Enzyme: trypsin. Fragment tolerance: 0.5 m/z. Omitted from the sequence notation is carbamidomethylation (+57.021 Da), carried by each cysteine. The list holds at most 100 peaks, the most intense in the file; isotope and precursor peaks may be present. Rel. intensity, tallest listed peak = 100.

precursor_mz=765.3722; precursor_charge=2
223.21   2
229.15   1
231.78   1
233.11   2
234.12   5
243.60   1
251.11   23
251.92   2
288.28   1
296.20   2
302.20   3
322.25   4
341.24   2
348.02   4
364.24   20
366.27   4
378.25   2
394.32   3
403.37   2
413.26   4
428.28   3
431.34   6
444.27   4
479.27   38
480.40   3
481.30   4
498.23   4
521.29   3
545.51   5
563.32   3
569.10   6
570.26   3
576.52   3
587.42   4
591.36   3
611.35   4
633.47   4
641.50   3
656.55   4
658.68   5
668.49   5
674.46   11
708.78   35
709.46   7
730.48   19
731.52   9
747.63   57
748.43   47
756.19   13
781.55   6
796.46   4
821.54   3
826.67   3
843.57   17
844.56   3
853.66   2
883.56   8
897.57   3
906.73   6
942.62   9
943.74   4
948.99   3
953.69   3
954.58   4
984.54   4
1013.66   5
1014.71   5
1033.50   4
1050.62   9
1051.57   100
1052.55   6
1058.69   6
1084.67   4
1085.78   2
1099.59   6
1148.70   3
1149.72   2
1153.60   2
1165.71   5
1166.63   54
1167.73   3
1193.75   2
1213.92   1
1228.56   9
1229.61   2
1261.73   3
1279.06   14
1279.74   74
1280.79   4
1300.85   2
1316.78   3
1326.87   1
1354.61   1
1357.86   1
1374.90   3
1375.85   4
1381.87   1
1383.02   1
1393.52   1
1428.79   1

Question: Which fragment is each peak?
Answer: 302.20 y2 +FK(+8) | 431.34 y3 +E | 633.47 y5 +SD | 796.46 y6 +Y | 883.56 y7 +S | 954.58 y8 +A | 1051.57 y9 +P | 1166.63 y10 +D | 1279.74 y11 +L | 708.78 y12++ +H | 251.11 b2 +LH | 364.24 b3 +L | 479.27 b4 +D | 576.52 b5 +P | 897.57 b8 +ASY | 984.54 b9 +S | 1099.59 b10 +D | 1228.56 b11 +E | 1375.85 b12 +F | 413.26 y3-H2O | 1033.50 y9-H2O | 1148.70 y10-H2O | 1261.73 y11-H2O | 223.21 a2 | 756.19 p-H2O++ | 480.40 b4 isotope | 1052.55 y9 isotope | 1149.72 y10-H2O isotope | 1167.73 y10 isotope | 1229.61 b11 isotope | 1280.79 y11 isotope

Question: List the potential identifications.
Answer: LHLDPASYSDEFK(+8)
Reliability: 0.99
Runners-up: -

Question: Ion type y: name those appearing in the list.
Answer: y2, y3, y5, y6, y7, y8, y9, y10, y11 and y12.

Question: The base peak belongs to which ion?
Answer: m/z 1051.57 = y9; the last 9 residues (PASYSDEFK), charge 1+.